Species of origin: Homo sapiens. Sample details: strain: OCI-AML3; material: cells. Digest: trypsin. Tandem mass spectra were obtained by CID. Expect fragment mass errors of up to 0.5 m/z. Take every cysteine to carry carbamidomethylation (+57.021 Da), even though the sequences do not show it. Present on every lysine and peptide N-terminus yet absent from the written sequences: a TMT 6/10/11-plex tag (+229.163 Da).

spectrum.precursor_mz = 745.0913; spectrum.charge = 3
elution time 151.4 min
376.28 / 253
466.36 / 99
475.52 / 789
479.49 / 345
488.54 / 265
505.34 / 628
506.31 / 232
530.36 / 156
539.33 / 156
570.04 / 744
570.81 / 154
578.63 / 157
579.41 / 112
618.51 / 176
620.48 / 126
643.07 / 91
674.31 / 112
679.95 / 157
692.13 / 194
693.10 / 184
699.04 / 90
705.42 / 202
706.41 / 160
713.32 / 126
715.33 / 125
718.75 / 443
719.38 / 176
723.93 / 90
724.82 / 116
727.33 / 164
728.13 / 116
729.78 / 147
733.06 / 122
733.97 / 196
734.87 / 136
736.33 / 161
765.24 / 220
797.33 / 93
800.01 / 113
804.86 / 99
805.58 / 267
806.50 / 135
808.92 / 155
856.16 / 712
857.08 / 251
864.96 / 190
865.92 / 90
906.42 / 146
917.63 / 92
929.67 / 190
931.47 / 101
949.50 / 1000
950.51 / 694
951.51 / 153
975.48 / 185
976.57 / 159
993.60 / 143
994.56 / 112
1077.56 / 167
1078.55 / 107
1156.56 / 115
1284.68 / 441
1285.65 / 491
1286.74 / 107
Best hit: YVSLITSYQPFSLEK (secure)
Mods: only the fixed ones
Elemental formula: C100[13C]8H167N19[15N]2O29
Monoisotopic mass: 2232.2448 Da
Precursor error: +3.3 ppm
Explained intensity: 54%
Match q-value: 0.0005
Organism: Homo sapiens
Observed mass: 2232.252 Da
Ions assigned:
376.28 / 253 (y1)
466.36 / 99 (?)
475.52 / 789 (y6++)
479.49 / 345 (?)
488.54 / 265 (?)
505.34 / 628 (y2)
506.31 / 232 (y2 M+1)
530.36 / 156 (?)
539.33 / 156 (y7++)
570.04 / 744 (b8-H2O++)
570.81 / 154 (?)
578.63 / 157 (?)
579.41 / 112 (?)
618.51 / 176 (y3)
620.48 / 126 (?)
643.07 / 91 (b9++)
674.31 / 112 (?)
679.95 / 157 (?)
692.13 / 194 (?)
693.10 / 184 (?)
699.04 / 90 (?)
705.42 / 202 (y4)
706.41 / 160 (?)
713.32 / 126 (?)
715.33 / 125 (y10++)
718.75 / 443 (?)
719.38 / 176 (?)
723.93 / 90 (?)
724.82 / 116 (?)
727.33 / 164 (?)
728.13 / 116 (?)
729.78 / 147 (?)
733.06 / 122 (?)
733.97 / 196 (?)
734.87 / 136 (?)
736.33 / 161 (?)
765.24 / 220 (?)
797.33 / 93 (?)
800.01 / 113 (?)
804.86 / 99 (?)
805.58 / 267 (b5)
806.50 / 135 (b5 M+1)
808.92 / 155 (b12++)
856.16 / 712 (b13-H2O++)
857.08 / 251 (?)
864.96 / 190 (b13++)
865.92 / 90 (?)
906.42 / 146 (?)
917.63 / 92 (?)
929.67 / 190 (b14++)
931.47 / 101 (?)
949.50 / 1000 (y6)
950.51 / 694 (y6 M+1)
951.51 / 153 (?)
975.48 / 185 (?)
976.57 / 159 (?)
993.60 / 143 (b7)
994.56 / 112 (b7 M+1)
1077.56 / 167 (y7)
1078.55 / 107 (y7 M+1)
1156.56 / 115 (b8)
1284.68 / 441 (b9)
1285.65 / 491 (?)
1286.74 / 107 (?)